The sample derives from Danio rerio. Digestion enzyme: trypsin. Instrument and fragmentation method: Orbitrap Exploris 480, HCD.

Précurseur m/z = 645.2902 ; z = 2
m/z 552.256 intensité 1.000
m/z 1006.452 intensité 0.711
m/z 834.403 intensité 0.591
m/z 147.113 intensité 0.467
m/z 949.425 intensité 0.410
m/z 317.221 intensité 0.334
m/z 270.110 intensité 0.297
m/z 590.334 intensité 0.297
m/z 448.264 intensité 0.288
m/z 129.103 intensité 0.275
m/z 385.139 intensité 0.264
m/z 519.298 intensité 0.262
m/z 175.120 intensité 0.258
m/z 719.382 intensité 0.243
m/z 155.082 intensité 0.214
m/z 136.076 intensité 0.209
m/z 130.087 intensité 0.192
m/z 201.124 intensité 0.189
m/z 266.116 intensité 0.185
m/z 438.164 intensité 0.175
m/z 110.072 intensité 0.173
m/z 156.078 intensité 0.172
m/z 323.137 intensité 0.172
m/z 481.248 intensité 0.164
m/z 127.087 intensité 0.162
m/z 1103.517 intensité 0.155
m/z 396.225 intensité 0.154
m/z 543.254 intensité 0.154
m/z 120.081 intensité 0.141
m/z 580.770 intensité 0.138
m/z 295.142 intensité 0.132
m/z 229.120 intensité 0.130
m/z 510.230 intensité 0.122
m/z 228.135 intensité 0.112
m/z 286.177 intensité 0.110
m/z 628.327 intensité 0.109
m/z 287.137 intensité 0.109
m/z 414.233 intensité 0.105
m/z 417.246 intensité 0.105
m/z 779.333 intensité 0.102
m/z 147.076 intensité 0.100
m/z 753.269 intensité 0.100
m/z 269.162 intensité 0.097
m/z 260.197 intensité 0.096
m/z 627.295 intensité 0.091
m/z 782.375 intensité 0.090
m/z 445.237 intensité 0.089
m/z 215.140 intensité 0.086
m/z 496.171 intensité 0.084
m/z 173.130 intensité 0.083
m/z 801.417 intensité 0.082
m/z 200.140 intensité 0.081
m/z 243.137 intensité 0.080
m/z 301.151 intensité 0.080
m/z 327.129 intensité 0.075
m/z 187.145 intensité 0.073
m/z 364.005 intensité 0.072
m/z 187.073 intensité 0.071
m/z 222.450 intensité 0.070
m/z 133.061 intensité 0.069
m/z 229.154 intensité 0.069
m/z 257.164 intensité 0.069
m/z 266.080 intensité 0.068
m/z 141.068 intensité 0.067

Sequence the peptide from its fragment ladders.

The 2+ precursor ion, m/z 645.2902, has neutral mass 1288.566 Da.

y series | from C-terminus | start H2O + H+ (19.018):
y1 147.113: +128.095 = K
y2 260.197: +113.084 = L/I
y3 317.221: +57.024 = G
y4 448.264: +131.043 = M
y5 519.298: +71.034 = A
y6 590.334: +71.036 = A
y7 719.382: +129.048 = E
y8 834.403: +115.021 = D
y9 949.425: +115.022 = D
y10 1006.452: +57.027 = G
y11 1103.517: +97.065 = P
Spacing between the final y ion and MH+: 186.06 = a gap consistent with A + D, or E + G

Together the steps give <gap 186.06>PGDDEAAMGLK, with each open stretch written as its mass. L stands for leucine or isoleucine, which have the same mass.

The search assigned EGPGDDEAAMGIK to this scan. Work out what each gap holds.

186.06 Da is EG, whose residues add up to 186.064.
Peptide mass: 1288.561 Da (calculated).

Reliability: 99%
Assignments:
| m/z | ion |
|---|---|
| 127.087 | internal GP-28 |
| 129.103 | y1-18 |
| 130.087 | y1-17 |
| 147.113 | y1 |
| 155.082 | internal GP |
| 187.073 | b2 |
| 260.197 | y2 |
| 266.116 | b3-18 |
| 270.110 | internal PGD |
| 317.221 | y3 |
| 323.137 | b4-18 |
| 327.129 | internal GPGD |
| 385.139 | internal PGDD |
| 438.164 | b5-18 |
| 448.264 | y4 |
| 519.298 | y5 |
| 543.254 | y11-18^2 |
| 552.256 | y11^2 |
| 580.770 | y12^2 |
| 590.334 | y6 |
| 719.382 | y7 |
| 753.269 | b8-18 |
| 834.403 | y8 |
| 949.425 | y9 |
| 1006.452 | y10 |
| 1103.517 | y11 |